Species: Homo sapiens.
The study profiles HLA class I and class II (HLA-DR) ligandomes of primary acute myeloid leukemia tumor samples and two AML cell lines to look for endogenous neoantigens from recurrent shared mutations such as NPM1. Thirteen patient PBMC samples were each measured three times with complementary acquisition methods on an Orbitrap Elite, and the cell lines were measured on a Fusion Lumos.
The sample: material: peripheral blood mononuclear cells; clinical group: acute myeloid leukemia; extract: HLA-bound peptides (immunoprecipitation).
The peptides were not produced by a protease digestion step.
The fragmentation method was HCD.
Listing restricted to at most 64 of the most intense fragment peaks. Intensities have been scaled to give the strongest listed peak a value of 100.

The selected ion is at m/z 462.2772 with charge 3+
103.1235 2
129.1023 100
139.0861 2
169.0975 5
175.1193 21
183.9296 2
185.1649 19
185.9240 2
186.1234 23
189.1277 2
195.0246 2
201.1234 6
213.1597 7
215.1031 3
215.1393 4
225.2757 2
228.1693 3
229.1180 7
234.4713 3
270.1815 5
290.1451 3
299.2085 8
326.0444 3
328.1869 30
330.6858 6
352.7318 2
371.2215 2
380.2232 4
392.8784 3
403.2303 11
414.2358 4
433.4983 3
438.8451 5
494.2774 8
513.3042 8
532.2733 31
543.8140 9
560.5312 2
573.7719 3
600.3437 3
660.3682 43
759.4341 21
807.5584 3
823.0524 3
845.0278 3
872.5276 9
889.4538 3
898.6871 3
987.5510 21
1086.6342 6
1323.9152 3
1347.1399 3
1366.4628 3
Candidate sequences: {"GKIVDLVKELDR": 0.99}
Elemental formula: C61H109N17O19 | Monoisotopic mass: 1383.8086 Da | Precursor mass error: +0.9 ppm | Matched intensity: 64% | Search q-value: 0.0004 | From protein: Alpha-1-antitrypsin (SERPINA1, P01009) | Species: Homo sapiens
Assigned peaks:
103.1235 2 unknown
129.1023 100 unknown
139.0861 2 unknown
169.0975 5 b2-NH3
175.1193 21 y1
183.9296 2 unknown
185.1649 19 internal-IV-CO
185.9240 2 unknown
186.1234 23 b2
189.1277 2 unknown
195.0246 2 unknown
201.1234 6 internal-DL-CO
213.1597 7 internal-IV
215.1031 3 internal-VD
215.1393 4 unknown
225.2757 2 unknown
228.1693 3 internal-VK
229.1180 7 internal-DL
234.4713 3 unknown
270.1815 5 unknown
290.1451 3 y2
299.2085 8 b3
326.0444 3 unknown
328.1869 30 internal-IVD
330.6858 6 y5^2+
352.7318 2 unknown
371.2215 2 y6-H2O^2+
380.2232 4 y6^2+
392.8784 3 unknown
403.2303 11 y3
414.2358 4 unknown
433.4983 3 unknown
438.8451 5 unknown
494.2774 8 y8^2+
513.3042 8 b5
532.2733 31 y4
543.8140 9 y9^2+
560.5312 2 unknown
573.7719 3 unknown
600.3437 3 y10^2+
660.3682 43 y5
759.4341 21 y6
807.5584 3 unknown
823.0524 3 unknown
845.0278 3 unknown
872.5276 9 y7
889.4538 3 unknown
898.6871 3 unknown
987.5510 21 y8
1086.6342 6 y9
1323.9152 3 unknown
1347.1399 3 unknown
1366.4628 3 unknown